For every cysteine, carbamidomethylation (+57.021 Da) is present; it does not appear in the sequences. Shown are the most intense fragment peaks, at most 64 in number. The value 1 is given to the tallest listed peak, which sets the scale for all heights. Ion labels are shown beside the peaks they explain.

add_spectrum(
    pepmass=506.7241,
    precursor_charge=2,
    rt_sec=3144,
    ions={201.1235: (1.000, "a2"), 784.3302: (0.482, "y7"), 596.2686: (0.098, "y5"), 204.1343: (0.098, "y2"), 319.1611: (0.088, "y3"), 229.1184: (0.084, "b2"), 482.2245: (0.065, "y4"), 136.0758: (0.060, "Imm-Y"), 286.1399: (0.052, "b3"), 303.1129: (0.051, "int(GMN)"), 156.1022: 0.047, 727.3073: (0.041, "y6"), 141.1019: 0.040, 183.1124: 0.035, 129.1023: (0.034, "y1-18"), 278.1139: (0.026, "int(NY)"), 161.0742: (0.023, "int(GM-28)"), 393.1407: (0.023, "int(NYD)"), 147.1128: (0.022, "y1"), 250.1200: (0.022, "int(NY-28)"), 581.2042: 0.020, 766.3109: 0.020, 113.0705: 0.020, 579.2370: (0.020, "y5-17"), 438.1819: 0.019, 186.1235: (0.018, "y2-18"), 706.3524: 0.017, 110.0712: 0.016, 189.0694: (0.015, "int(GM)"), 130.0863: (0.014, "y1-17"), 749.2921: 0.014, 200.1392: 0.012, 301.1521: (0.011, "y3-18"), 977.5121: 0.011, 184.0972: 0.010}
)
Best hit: DIGMNYDGK - 99%
PTMs: none; Molecular formula: C42H65N11O16S; Precursor error: +0.5 ppm; Matched intensity: 89%; Cleavages seen: 7 of 8; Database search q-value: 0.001; Protein: Vitellogenin domain-containing protein (RvY_01091-1, A0A1D1UL60); Location: 3127-3135; Organism: Ramazzottius varieornatus; Observed mass: 1011.434 Da

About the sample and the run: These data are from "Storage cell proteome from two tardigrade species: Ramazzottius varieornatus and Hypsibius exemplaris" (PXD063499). Species in the dataset: Ramazzottius varieornatus and Hypsibius exemplaris. Sample conditions: material: storage cells; treatment: starved 48 h. The protease here was trypsin. For these measurements the instrument was Orbitrap Exploris 480 and fragmentation was done by HCD.